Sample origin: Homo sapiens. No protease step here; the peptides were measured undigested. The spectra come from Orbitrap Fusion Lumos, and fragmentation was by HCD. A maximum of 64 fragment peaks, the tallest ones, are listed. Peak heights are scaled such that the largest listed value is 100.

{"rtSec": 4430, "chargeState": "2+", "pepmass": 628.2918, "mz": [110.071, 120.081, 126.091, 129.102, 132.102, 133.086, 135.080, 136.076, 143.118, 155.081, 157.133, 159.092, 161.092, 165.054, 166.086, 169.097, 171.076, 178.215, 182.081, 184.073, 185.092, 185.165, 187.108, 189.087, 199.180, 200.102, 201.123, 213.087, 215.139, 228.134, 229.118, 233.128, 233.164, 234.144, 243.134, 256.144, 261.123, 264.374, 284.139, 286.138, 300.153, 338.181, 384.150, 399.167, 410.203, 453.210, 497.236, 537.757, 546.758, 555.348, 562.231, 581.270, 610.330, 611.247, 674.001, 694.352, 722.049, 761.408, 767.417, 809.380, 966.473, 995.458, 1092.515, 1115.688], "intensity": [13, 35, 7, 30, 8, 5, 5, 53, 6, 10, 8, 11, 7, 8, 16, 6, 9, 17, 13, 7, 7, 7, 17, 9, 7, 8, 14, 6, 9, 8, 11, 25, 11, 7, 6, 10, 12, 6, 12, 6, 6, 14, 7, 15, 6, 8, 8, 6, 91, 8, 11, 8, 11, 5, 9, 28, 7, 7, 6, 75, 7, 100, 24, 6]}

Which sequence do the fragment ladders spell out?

Precursor m/z = 628.2918, charge = 2+, neutral mass = 1254.569 Da.

y ions in order from the C-terminus, measured from water plus a proton (19.018):
y1 182.081: +163.063 = Y
y2 338.181: +156.100 = R
y3 453.210: +115.029 = D
y4 581.270: +128.060 = Q
y5 694.352: +113.082 = L/I
y6 809.380: +115.028 = D
y7 995.458: +186.078 = W
y8 1092.515: +97.057 = P
The gap from the last y ion to the whole peptide (MH+) is 163.06, which corresponds to Y

Reading the b ions from the N-terminus, with a proton (1.007) as the start:
b2 261.123: +260.116 = a mass that would fit L/I + M(+15.99), or P + Y
b4 562.231: +301.108 = a mass that would fit D + W

Peptide matched to the spectrum: YPWDLQDRY, computed mass 1254.567 Da. Caveat: nothing in these steps tells L from I.

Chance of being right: 0.99
Fragment annotation: [(136.076, "imm. Y"), (159.092, "imm. W"), (182.081, "y1"), (201.123, "internal DL-CO"), (229.118, "internal DL"), (233.128, "a2"), (256.144, "internal PW-CO"), (261.123, "b2"), (284.139, "internal PW"), (338.181, "y2"), (399.167, "internal PWD"), (453.210, "y3"), (537.757, "b8^2+"), (546.758, "y8^2+"), (562.231, "b4"), (581.270, "y4"), (694.352, "y5"), (809.380, "y6"), (995.458, "y7"), (1092.515, "y8")]